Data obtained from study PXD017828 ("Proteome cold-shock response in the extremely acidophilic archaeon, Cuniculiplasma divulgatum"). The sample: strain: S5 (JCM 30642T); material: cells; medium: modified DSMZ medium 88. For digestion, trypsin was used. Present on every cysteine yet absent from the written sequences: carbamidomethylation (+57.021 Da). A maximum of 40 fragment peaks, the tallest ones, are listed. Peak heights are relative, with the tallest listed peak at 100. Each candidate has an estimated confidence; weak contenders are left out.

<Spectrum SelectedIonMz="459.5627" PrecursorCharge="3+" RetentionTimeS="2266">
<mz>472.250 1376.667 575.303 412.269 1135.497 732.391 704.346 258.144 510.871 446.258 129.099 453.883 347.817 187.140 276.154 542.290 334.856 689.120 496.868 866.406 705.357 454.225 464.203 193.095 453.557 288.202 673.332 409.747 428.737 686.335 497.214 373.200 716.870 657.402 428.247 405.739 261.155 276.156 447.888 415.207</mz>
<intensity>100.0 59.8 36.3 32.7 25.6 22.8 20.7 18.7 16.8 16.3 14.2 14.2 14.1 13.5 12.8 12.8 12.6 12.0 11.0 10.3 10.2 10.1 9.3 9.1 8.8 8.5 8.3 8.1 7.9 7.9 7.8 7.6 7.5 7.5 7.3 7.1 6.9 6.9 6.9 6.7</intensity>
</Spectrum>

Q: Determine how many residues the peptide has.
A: 12 residues.

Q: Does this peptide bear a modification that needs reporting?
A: No.

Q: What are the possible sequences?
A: IKGENMEEAVEK
Match confidence: high

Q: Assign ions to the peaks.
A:
258.144  y2-H2O
276.156  y2
428.247  b4
446.258  y4
453.557  parent-H2O^3
453.883  parent-NH3^3
542.290  b5
575.303  y5
673.332  b6
686.335  y6-H2O
704.346  y6
1135.497  y10
1376.667  parent

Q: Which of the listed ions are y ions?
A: y2, y4, y5, y6 and y10.